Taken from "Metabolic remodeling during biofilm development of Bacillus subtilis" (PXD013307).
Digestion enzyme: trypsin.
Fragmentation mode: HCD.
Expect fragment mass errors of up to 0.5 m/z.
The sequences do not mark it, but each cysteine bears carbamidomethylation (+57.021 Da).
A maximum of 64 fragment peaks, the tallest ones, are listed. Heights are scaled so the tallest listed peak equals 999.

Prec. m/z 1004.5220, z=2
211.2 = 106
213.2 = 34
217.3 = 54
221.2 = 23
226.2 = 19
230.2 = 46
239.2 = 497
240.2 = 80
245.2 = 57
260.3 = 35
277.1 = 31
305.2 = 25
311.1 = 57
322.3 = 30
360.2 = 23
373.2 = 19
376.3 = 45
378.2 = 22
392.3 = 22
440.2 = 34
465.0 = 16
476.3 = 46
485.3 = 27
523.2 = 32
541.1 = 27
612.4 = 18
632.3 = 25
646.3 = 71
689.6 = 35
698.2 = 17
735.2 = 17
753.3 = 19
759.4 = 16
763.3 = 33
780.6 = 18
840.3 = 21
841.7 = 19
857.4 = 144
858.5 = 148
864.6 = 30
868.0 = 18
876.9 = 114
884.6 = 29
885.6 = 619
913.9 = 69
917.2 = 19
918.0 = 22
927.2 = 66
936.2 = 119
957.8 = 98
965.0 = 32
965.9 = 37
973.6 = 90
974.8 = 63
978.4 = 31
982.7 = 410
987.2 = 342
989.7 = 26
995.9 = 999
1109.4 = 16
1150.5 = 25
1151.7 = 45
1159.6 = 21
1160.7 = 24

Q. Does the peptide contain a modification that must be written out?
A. Yes. Modification list: oxidation on M4.

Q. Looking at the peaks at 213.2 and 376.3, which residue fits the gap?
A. It works out to 163.1, which fits tyrosine (Y) (residue mass 163.1).

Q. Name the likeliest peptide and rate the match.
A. VIYM(ox)ETPSNPTLGITDIK
Confidence in the match: 0.98
Competing matches: none

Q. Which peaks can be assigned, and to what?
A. 260.3 (y2), 476.3 (y4), 646.3 (y6), 759.4 (y7), 957.8 (y9), 213.2 (b2), 376.3 (b3), 523.2 (b4), 753.3 (b6), 995.9 (prec-H2O^2)

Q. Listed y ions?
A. y2, y4, y6, y7 and y9.

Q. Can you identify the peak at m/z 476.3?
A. Ion: y4. m/z: 476.3. Corresponds to the last 4 residues (TDIK), charge 1+.

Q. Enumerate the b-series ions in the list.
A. b2, b3, b4 and b6.

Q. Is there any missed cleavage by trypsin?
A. No missed sites.